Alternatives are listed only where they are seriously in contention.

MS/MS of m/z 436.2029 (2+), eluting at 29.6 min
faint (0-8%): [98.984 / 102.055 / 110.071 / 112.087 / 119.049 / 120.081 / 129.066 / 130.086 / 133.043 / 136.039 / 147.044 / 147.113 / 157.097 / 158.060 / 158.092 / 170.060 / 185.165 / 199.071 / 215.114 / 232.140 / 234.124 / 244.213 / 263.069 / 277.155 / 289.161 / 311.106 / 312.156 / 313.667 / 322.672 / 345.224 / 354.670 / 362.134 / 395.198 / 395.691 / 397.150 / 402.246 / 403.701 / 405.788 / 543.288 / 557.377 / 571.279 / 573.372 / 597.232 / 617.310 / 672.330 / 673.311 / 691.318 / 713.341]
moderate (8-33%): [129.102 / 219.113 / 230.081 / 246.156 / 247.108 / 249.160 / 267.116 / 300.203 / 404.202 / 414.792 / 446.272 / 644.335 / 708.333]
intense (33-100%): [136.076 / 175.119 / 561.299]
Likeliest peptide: YM[Oxidation]DTLGR
Probability: 99%
Also possible: -
Modified residues: oxidation on M2
Precursor error: +0.8 ppm
Matched intensity: 58%
Backbone bonds with an ion: 6 of 6
From protein: Protein transport protein SEC23 (EHI_175480, A0A8U0WPJ2)
Residues: 451-457
Taxon: Entamoeba histolytica
Order not fixed by the main ion series: none
Fragment assignments: 112.087 immonium R-NH3; 136.076 immonium Y; 158.092 y1-NH3+; 175.119 y1+; 215.114 y2-NH3+; 232.140 y2+; 247.108 b2-CH4SO+; 263.069 M[Oxidation]D internal; 311.106 b2+; 322.672 y6-CH4SO++; 345.224 y3+; 354.670 y6++; 362.134 b3-CH4SO+; 404.202 prec-CH4SO++; 446.272 y4+; 543.288 y5-H2O+; 561.299 y5+; 644.335 y6-CH4SO+; 708.333 y6+

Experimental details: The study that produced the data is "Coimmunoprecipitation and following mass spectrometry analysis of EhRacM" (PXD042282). The sample was taken from Entamoeba histolytica HM-1:IMSS. Conditions of this sample: strain: HM-1:IMSS; material: trophozoites; genotype: empty vector (pEhEx-HA mock); treatment: DSP crosslinking; medium: BIS medium; extract: anti-HA co-immunoprecipitation eluate. Protein digestion was performed with trypsin. Tandem mass spectra were obtained on Orbitrap Fusion Lumos.